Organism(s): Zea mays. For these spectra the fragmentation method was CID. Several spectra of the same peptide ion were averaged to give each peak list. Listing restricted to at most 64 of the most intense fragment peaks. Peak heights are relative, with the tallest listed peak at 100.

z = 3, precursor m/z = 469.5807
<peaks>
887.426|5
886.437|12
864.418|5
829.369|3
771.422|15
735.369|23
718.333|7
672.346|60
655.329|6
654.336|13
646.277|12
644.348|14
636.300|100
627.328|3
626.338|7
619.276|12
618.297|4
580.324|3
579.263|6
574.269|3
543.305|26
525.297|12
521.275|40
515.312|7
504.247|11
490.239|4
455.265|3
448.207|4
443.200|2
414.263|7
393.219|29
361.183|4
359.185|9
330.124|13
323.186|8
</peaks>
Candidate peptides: {"KTLAEEVN(deam)QAFR": "98%"}
Calculated mass: 1405.7201 Da
Explained intensity: 85%
Taxon: Zea mays
Stretches of unproven order: K1-A4, A10-R12
Peak annotations: 393.22 [y(3)], 521.28 [y(4)], 636.30 [y(5)], 735.37 [y(6)], 864.42 [y(7)], 414.26 [b(4)], 543.31 [b(5)], 672.35 [b(6)], 771.42 [b(7)], 886.44 [b(8)], 504.25 [y(4)-NH3], 619.28 [y(5)-NH3], 718.33 [y(6)-NH3], 525.30 [b(5)-H2O], 654.34 [b(6)-H2O], 515.31 [a(5)], 644.35 [a(6)], 330.12 [int(AEE)], 443.20 [int(LAEE)], 655.33 [b(6)-H2O 13C], 887.43 [b(8) 13C]